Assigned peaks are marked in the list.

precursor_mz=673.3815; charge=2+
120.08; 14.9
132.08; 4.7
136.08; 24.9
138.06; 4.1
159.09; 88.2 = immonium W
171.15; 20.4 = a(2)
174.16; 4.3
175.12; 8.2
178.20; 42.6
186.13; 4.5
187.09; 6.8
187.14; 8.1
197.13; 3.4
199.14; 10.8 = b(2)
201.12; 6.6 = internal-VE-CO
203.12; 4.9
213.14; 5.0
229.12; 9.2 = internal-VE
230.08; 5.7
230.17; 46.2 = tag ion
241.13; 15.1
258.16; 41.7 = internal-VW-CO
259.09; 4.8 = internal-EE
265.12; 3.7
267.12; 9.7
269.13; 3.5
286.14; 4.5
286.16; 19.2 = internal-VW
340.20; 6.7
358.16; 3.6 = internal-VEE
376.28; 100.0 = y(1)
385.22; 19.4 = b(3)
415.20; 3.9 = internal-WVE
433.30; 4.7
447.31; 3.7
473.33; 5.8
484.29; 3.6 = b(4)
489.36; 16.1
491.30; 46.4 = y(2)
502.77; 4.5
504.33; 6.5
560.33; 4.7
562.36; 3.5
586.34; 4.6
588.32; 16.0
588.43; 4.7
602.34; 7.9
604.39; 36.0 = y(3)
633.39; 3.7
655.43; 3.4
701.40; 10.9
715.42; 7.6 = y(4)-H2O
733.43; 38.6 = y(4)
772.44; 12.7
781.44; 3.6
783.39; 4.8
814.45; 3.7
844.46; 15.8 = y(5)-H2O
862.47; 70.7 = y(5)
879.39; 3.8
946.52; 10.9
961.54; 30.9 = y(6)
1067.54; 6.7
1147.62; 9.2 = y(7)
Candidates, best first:
* VVWVEEIDK(+229.16) [low]
* VVWVEELDK(+229.16) [low]
These differ only by I and L, which have the same mass.

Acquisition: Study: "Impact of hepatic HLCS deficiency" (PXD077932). Source organism: Mus musculus. Sample details: run type: fraction series; material: liver; genotype: Hlcs floxed; time: 24 h fasted; tmt mix: eGFP-injected control and iCre-injected Hlcs liver knockout; fraction: 17. Digestion protease: trypsin. Instrument: Orbitrap Fusion Lumos (fragmentation by HCD).